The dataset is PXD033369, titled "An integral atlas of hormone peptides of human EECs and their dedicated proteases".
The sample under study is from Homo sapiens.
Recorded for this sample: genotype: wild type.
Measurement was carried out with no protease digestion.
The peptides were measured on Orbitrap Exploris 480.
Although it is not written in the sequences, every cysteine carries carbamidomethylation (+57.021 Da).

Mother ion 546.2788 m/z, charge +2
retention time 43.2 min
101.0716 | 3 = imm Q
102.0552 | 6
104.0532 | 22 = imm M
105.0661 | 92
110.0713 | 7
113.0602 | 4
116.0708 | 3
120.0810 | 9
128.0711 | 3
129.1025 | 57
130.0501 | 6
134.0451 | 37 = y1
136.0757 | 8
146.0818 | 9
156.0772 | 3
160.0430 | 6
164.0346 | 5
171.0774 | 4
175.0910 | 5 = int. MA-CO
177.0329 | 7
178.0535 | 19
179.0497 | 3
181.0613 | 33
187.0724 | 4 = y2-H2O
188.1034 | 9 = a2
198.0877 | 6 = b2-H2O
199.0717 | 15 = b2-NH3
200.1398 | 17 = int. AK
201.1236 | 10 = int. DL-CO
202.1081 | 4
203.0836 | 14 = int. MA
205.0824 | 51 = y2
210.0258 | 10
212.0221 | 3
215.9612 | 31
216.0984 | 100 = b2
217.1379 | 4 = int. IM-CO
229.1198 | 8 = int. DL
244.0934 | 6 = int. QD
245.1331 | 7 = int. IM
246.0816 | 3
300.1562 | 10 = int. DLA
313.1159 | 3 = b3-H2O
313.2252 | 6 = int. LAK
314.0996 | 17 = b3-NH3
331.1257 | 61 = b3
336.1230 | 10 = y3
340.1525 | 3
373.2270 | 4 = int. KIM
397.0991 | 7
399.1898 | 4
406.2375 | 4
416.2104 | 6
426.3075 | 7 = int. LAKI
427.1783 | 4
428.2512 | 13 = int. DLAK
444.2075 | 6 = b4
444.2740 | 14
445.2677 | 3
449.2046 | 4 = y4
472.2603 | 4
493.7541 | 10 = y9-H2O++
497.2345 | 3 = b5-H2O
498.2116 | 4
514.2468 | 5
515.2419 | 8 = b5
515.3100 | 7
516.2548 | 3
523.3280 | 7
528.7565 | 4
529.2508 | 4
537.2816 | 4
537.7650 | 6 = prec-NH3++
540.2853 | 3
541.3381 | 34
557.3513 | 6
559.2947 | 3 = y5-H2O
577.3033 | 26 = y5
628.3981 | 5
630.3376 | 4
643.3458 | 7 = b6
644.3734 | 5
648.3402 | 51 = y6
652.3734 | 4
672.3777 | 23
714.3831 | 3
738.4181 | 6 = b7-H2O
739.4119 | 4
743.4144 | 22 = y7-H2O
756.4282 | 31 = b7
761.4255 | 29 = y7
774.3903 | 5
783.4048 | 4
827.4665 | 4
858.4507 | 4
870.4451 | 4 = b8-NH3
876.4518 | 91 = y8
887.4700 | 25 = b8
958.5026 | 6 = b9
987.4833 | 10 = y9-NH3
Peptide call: SQDLAKIMAD 0.90
Mass error: +9.3 ppm
Cleavages seen: 8 of 9
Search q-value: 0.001
Neutral mass: 1090.543 Da